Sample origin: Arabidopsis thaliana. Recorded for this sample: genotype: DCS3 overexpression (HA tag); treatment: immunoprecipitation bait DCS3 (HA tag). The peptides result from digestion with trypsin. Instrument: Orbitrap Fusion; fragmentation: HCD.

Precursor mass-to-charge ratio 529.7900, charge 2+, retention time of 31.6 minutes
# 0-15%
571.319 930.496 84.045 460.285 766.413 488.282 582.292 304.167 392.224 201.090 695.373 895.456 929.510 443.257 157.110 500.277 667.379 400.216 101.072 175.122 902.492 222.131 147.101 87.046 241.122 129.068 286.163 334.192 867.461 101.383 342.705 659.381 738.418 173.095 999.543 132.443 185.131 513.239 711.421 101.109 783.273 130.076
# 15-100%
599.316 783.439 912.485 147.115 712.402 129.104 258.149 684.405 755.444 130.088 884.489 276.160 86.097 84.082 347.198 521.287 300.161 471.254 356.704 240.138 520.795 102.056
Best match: RGWAQLAEK - secure
Theoretical neutral mass: 1057.5669 Da
Bond coverage: 7 of 8
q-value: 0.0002
Assigned peaks: 84.045: immonium E-H2O; 84.082: immonium K-NH3; 86.097: immonium L/I; 101.072: immonium Q; 101.109: immonium K; 102.056: immonium E; 129.104: y1-H2O; 130.088: y1-NH3; 147.115: y1; 173.095: AE-CO internal; 185.131: LA internal; 201.090: AE internal; 222.131: y4-NH3^2; 258.149: y2-H2O; 276.160: y2; 286.163: y5-NH3^2; 300.161: b5^2; 347.198: y3; 356.704: b6^2; 392.224: b7^2; 400.216: b3; 443.257: y4-NH3; 460.285: y4; 471.254: b4; 520.795: precursor-H2O^2; 521.287: precursor-NH3^2; 571.319: y5-NH3; 582.292: b5-NH3; 599.316: b5; 659.381: y6; 684.405: a6; 695.373: b6-NH3; 712.402: b6; 755.444: a7; 766.413: b7-NH3; 783.439: b7; 884.489: a8; 895.456: b8-NH3; 902.492: y8; 912.485: b8